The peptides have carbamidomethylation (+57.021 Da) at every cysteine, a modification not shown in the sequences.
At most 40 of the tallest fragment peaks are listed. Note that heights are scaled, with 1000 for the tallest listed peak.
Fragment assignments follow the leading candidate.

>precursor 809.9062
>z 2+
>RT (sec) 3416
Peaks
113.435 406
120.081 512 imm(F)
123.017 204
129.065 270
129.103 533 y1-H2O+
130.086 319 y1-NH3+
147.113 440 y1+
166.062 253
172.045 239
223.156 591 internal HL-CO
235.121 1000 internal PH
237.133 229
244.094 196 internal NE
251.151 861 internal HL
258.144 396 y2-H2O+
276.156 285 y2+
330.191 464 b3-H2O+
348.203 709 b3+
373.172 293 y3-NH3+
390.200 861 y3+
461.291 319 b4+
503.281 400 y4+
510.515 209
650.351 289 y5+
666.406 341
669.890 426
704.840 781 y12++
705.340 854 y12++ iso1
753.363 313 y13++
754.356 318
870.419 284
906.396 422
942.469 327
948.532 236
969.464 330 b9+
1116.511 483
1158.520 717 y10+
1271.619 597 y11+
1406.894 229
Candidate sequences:
#1 LPHLGCGYAFINEK | 0.99
Modifications: only the fixed ones; Share of listed intensity explained: 71%; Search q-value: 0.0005; Order not fixed by the main ion series: G5-A9

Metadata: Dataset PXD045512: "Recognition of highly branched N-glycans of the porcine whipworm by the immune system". Material from Trichuris suis was analysed. The proteins were cleaved with trypsin. The peptides were measured on Q Exactive.